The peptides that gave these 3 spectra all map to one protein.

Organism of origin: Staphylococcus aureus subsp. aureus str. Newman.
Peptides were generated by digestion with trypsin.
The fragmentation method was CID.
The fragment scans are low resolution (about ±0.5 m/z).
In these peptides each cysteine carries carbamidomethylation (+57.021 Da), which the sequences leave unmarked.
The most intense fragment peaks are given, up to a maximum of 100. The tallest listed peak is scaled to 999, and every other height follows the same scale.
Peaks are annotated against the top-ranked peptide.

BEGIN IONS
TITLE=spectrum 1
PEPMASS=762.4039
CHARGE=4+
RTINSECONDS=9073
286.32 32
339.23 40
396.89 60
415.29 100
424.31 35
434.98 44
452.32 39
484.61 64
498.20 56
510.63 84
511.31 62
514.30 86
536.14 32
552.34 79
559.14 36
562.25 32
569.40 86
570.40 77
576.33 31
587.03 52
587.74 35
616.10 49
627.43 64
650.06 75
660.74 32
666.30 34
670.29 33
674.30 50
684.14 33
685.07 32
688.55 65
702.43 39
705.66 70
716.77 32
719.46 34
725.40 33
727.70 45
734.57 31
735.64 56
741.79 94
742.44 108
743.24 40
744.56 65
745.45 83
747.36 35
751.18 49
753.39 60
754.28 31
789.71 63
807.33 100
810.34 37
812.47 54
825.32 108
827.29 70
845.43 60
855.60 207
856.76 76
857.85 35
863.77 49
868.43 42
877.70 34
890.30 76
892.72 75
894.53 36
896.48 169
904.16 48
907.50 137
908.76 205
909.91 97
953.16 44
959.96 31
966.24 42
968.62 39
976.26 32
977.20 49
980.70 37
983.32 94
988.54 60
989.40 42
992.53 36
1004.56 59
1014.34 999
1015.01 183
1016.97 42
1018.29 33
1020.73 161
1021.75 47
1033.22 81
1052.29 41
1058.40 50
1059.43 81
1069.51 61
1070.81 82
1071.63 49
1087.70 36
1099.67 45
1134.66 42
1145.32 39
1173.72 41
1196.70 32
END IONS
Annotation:
286.32: y2
415.29: y3
514.30: y4
627.43: y5
742.44: y6
855.60: y7
968.62: y8
908.76: y16²⁺
1014.34: y18²⁺
1070.81: y19²⁺
569.40: b6
907.50: b9
1020.73: b10
743.24: y6 13C
856.76: y7 13C
Putative IDs: {"LQANAAPIQLPIGAEDEFEAIIDLVEMK(+8)": "99%"}

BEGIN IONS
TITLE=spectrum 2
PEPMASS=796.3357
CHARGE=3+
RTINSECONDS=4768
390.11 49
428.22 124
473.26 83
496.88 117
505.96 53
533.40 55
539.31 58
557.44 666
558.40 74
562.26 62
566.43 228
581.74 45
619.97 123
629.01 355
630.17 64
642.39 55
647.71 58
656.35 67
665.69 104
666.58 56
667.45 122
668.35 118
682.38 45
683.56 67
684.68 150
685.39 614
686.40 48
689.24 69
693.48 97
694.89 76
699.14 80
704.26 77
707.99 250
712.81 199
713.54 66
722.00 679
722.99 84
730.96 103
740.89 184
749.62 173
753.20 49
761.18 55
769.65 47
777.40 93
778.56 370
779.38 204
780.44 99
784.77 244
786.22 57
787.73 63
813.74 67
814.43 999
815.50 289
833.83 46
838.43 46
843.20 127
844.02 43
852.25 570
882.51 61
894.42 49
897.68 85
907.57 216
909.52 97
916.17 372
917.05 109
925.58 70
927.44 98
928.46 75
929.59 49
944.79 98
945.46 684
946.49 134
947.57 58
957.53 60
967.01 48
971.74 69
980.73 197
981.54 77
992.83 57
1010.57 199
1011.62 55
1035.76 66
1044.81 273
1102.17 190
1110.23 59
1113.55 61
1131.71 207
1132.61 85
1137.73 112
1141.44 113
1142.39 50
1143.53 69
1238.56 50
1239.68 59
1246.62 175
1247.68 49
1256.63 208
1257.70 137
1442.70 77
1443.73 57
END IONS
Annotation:
428.22: y3
557.44: y4
685.39: y5
814.43: y6
945.46: y7
473.26: y7²⁺
1131.71: y8
566.43: y8²⁺
1246.62: y9
925.58: y15²⁺
1137.73: y19²⁺
667.45: b6
882.51: b9
1010.57: b10
505.96: b10²⁺
1256.63: b12
629.01: b12²⁺
1442.70: b13
722.00: b13²⁺
852.25: b15²⁺
916.17: b16²⁺
980.73: b17²⁺
1102.17: b19²⁺
539.31: y4-H2O
927.44: y7-H2O
1113.55: y8-H2O
777.40: b8-H2O
496.88: b10-H2O²⁺
619.97: b12-H2O²⁺
778.56: b14-H2O²⁺
1044.81: y17²⁺ or b18²⁺
558.40: y4 13C
686.40: y5 13C
815.50: y6 13C
946.49: y7 13C
1011.62: b10 13C
1132.61: y8 13C
1247.68: y9 13C
1257.70: b12 13C
1443.73: b13 13C
Putative IDs: {"IGETHEGASQMDWMEQEQDR(+10)": "99%"}

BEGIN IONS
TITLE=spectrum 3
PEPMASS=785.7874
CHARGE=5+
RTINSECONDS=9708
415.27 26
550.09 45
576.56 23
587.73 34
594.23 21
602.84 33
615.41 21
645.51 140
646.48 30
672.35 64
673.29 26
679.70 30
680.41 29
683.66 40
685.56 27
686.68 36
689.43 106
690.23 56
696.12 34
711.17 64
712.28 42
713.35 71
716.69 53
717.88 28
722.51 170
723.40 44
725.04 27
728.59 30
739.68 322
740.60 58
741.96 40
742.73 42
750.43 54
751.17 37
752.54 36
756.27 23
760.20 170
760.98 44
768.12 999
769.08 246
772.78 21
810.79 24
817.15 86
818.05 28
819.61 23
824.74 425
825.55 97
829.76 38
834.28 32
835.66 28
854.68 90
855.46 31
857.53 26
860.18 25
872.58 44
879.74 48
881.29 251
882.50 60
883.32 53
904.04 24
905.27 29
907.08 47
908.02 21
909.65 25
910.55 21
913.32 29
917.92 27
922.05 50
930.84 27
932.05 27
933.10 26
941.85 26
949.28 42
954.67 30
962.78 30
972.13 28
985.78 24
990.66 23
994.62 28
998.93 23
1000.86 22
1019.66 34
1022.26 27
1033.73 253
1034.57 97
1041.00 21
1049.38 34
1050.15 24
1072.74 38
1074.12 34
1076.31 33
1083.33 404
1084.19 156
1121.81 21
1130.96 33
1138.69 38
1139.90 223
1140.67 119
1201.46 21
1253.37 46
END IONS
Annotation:
990.66: y8
645.51: y11²⁺
739.68: y13²⁺
768.12: y14²⁺
824.74: y15²⁺
1033.73: b18²⁺
689.43: b18³⁺
1083.33: b19²⁺
1139.90: b20²⁺
760.20: b20³⁺
722.51: b19³⁺ or y6-H2O
817.15: b22³⁺ or b14-H2O²⁺
881.29: y16²⁺ or b15-H2O²⁺
Putative IDs: {"LQEEDPTFHAHTDEETGQVIIGGMGELHLDILVDR(+10)": "98%"}

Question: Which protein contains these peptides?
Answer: Elongation factor G (fusA, A6QEJ9).

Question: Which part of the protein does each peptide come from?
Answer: IGETHEGASQMDWMEQEQDR (40-59), LQANAAPIQLPIGAEDEFEAIIDLVEMK (155-182), LQEEDPTFHAHTDEETGQVIIGGMGELHLDILVDR (430-464).

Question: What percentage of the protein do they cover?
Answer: Sequence coverage is 12% (83 of 693 residues).